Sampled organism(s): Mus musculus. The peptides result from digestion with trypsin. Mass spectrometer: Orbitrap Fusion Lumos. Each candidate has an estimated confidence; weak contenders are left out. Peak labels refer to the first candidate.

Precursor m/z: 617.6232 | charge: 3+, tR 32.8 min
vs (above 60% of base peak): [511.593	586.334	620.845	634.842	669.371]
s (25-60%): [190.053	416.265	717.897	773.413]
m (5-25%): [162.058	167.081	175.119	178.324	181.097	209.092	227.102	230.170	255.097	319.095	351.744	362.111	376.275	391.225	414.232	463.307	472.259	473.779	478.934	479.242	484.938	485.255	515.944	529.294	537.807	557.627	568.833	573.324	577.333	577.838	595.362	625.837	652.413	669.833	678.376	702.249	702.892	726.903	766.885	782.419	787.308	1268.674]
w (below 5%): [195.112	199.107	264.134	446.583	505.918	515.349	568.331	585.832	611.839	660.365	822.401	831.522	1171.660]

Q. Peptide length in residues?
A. 13 amino acid residues.

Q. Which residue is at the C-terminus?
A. Lysine, K.

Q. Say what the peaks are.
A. 376.28 = y1 +K[+229.1629], 351.74 = y4^2 +GLR, 831.52 = y5 +E, 416.27 = y5^2, 473.78 = y6^2 +D, 537.81 = y7^2 +Q, 1171.66 = y8 +P, 586.33 = y8^2, 669.83 = y9^2 +S[+79.9663], 479.24 = y10^3 +P, 766.89 = y11^2 +P, 511.59 = y11^3, 190.05 = b1 +[+42.0106]-M[+15.9949], 319.10 = b2 +E, 515.35 = y2-NH3, 529.29 = y7-NH3^2, 577.33 = y8-H2O^2, 620.85 = y9-H3PO4^2, 669.37 = y10-H3PO4^2, 717.90 = y11-H3PO4^2, 782.42 = y12-H3PO4^2, 822.40 = y12-H2O^2, 255.10 = b2-CH4SO, 162.06 = a1, 195.11 = int(PP), 199.11 = int(EP-CO), 209.09 = int(EP-H2O), 227.10 = int(EP), 362.11 = int(PPS[+79.9663]), 702.25 = int(PPS[+79.9663]PQD), 230.17 = tag ion

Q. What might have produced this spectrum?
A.
- [+42.0106]-M[+15.9949]EPPS[+79.9663]PQDEGLRK[+229.1629]	99%